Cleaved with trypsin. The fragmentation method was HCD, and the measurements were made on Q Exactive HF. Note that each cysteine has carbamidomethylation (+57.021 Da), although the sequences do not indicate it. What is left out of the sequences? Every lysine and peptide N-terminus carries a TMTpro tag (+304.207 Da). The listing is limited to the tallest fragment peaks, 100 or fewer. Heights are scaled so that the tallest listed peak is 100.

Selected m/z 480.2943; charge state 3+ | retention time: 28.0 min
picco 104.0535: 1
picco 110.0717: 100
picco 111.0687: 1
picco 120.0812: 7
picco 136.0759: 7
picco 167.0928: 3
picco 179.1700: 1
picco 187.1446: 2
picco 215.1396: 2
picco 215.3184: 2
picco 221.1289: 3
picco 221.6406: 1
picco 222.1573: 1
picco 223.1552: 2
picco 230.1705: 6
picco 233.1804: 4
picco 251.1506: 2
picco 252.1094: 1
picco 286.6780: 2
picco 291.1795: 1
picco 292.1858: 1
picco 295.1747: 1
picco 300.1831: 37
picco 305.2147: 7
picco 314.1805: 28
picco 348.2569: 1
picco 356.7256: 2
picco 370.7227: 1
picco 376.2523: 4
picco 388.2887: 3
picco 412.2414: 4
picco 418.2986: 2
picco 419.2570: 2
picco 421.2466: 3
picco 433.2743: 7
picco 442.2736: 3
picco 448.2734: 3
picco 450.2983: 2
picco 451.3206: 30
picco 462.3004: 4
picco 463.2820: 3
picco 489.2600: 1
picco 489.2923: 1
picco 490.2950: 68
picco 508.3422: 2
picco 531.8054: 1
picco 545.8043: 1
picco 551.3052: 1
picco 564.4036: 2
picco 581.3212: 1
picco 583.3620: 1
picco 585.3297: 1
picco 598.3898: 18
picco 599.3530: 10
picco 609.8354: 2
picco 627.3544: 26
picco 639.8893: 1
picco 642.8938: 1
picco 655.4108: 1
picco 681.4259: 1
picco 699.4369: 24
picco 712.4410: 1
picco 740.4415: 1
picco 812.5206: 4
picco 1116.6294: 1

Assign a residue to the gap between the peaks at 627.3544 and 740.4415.
Gap 113.0871: leucine or isoleucine (L/I), residue mass 113.0841.

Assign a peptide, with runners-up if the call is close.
{"AGGHITFK": "99%"}

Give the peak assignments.
110.0717: immonium H | 490.2950: b3+ | 451.3206: y1+ | 314.1805: b4++ | 627.3544: b4+ | 699.4369: y3+ | 598.3898: y2+ | 120.0812: immonium F | 433.2743: b2+ | 305.2147: intact tag | 376.2523: b1+ | 462.3004: a3+ | 412.2414: b6-H2O++ | 812.5206: y4+ | 421.2466: b6++ | 215.1396: int IT | 187.1446: int IT-CO | 223.1552: int HI-CO | 251.1506: int HI | 681.4259: y3-H2O+ | 370.7227: b5++ | 740.4415: b5+ | 252.1094: int GGH | 712.4410: a5+ | 348.2569: a1+

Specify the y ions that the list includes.
y1, y2, y3 and y4.

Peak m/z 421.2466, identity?
Ion b6++ is the peak at m/z 421.2466: the first 6 residues (AGGHIT), charge 2+.

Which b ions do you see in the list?
b1, b2, b3, b4, b5 and b6.

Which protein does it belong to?
RNA-binding protein 12 (RBM12, Q9NTZ6), residues 385 to 392.